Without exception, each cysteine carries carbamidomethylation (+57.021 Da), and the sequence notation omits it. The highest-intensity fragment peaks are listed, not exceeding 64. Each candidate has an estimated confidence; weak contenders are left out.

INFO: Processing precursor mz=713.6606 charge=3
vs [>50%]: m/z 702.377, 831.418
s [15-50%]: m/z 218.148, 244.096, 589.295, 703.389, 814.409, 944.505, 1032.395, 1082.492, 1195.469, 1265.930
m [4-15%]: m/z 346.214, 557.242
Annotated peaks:
mz,ion
218.15,y2
346.21,y3
589.30,y5
702.38,y6
831.42,y7
944.51,y8
244.10,b3
1032.40,b11
1195.47,b12
814.41,y7-NH3
557.24,b6-H2O
Best candidate: ADGPSFGNDGNYLELNEQAK, very likely
Modifications: none
Elemental formula: C91H135N25O35
Theoretical neutral mass: 2137.9552 Da
Mass error: +2.2 ppm
Explained intensity: 86%
Backbone bonds with an ion: 8 of 19
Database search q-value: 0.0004
Source protein: Neuroligin-4, X-linked (BV898_11261, A0A1W0WH62)
Protein positions: 519-538
Measured neutral mass: 2137.960 Da

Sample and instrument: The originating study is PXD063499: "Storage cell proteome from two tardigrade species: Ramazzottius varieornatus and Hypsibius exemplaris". The study covers Ramazzottius varieornatus and Hypsibius exemplaris. The sample: material: storage cells; treatment: starved 48 h. Digestion protease: trypsin. Acquisition: HCD on Orbitrap Exploris 480.